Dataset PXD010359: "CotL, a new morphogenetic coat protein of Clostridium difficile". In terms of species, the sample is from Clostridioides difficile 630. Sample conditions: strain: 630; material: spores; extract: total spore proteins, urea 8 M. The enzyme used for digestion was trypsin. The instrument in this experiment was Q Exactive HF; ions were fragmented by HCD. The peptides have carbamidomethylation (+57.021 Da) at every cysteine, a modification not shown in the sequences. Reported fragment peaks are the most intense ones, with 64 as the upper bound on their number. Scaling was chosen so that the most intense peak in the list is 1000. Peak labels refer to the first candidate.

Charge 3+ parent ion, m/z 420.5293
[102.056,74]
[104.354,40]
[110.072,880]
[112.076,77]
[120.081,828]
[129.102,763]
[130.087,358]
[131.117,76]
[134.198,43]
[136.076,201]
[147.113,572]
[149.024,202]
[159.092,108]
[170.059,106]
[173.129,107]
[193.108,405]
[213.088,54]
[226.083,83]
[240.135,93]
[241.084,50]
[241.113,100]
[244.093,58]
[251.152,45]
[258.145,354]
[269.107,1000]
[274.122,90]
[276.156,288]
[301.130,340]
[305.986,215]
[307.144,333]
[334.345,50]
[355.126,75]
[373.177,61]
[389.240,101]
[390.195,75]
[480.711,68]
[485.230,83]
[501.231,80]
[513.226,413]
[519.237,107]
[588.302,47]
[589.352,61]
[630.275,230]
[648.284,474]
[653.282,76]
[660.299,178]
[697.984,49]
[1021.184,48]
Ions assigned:
y1 +K 147.11
y2 +E 276.16
y3 +N 390.20
y4 +E 519.24
y5 +E 648.28
b2 +HM 269.11
b4 +PF 513.23
y1-H2O 129.10
y1-NH3 130.09
y2-H2O 258.15
y3-NH3 373.18
y4-H2O 501.23
y5-H2O 630.28
a2 241.11
a4 485.23
int EN-H2O 226.08
int EN 244.09
imm. E 102.06
imm. H 110.07
imm. F 120.08
Possible identities: {"HMPFVEENEK": "secure, 99%"}
PTMs: none; Molecular formula: C55H82N14O18S; Error: +0.7 ppm; Matched intensity: 67%; Cleavages seen: 7 of 9; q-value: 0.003; From protein: Proline iminopeptidase (pip, Q184M8); Residues: 271-280; Residues the ladder does not order: H1-M2, P3-F4